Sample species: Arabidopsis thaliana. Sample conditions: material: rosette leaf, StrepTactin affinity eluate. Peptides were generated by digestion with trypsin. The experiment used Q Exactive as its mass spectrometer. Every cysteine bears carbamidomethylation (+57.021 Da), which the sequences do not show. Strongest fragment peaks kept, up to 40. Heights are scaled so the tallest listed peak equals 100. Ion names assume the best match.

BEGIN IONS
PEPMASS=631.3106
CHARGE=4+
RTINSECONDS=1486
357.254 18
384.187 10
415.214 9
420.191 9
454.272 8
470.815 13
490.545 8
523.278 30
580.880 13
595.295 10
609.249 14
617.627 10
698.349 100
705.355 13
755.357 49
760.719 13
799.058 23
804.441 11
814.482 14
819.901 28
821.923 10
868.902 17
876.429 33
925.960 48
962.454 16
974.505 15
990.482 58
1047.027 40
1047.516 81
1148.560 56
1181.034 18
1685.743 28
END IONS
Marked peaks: y3 357.254, y4-NH3 454.272, y9(2+) 523.278, y18(3+) 698.349, y13(2+) 755.357, y7 814.482, y15(2+) 876.429, y16(2+) 925.960, y8 974.505, y17(2+) 990.482, y18(2+) 1047.027
First choice: GADSVLEVNKADYDACNTKNPIK
Estimated confidence: 0.90
Runners-up: none
Molecular formula: C106H172N30O39S; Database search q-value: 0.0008; Precursor neutral mass: 2521.213 Da